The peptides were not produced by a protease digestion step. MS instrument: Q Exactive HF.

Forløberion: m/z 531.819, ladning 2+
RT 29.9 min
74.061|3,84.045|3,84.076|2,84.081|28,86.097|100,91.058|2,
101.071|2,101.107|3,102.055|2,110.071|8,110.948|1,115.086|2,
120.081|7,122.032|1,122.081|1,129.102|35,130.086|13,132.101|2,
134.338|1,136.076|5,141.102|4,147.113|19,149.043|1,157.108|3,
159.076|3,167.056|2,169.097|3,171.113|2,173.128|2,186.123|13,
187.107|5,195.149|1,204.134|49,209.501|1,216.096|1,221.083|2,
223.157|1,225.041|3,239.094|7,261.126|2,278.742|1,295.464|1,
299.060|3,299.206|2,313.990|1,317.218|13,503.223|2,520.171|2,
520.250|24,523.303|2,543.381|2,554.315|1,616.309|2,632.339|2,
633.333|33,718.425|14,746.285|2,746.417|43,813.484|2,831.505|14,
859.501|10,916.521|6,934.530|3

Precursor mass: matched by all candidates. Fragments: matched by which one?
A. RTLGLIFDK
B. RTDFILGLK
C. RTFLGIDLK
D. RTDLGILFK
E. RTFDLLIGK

Select E (RTFDLLIGK).

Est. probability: 0.99
Marked peaks:
| m/z | ion |
|---|---|
| 86.097 | imm. L/I |
| 204.134 | y2 |
| 746.417 | b6 |
| 129.102 | y1-H2O |
| 633.333 | b5 |
| 84.081 | imm. K-NH3 |
| 520.250 | b4 |
| 147.113 | y1 |
| 831.505 | a7 |
| 718.425 | a6 |
| 130.086 | y1-NH3 |
| 317.218 | y3 |
| 186.123 | y2-H2O |
| 859.501 | b7 |
| 120.081 | imm. F |
| 916.521 | b8 |
| 187.107 | y2-NH3 |
| 101.107 | imm. K |
| 74.061 | imm. T |
| 503.223 | b4-NH3 |
| 523.303 | precursor-NH3 2+ |
| 543.381 | y5 |
| 171.113 | int(IG) |
| 616.309 | b5-NH3 |
| 299.206 | y3-H2O |